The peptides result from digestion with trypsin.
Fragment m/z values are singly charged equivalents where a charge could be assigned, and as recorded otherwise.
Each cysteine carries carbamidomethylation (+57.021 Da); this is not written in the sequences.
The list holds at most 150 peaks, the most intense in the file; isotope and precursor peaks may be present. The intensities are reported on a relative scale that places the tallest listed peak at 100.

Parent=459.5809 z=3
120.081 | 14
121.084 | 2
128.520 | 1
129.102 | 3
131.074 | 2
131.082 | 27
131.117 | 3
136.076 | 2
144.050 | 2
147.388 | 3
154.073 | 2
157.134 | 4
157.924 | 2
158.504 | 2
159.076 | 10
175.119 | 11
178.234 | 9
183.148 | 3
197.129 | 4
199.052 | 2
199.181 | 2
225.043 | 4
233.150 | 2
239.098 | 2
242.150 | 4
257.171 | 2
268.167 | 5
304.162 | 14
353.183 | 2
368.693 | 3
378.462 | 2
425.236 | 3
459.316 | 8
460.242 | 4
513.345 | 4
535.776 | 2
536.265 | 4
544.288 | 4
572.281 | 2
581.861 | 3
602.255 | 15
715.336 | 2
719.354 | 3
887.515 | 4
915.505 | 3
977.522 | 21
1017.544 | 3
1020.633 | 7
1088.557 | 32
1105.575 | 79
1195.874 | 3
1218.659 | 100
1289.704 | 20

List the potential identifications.
#1 SALQQLFREER (confidence 0.99)

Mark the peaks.
120.081 imm. F, 121.084 imm. F iso1, 131.082 a2, 159.076 b2, 175.119 y1, 242.150 int. LQ, 304.162 y2, 368.693 y5 2+, 425.236 y6 2+, 544.288 y8-H2O 2+, 572.281 y4-NH3, 719.354 y5-NH3, 977.522 y7, 1088.557 y8-NH3, 1105.575 y8, 1218.659 y9, 1289.704 y10

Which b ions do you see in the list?
b2.

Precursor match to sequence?
Theoretical m/z = 459.5809, thus error = 0.0 ppm.

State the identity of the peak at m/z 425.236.
That peak, m/z 425.236, is y6 2+: the last 6 residues (LFREER), charge 2+.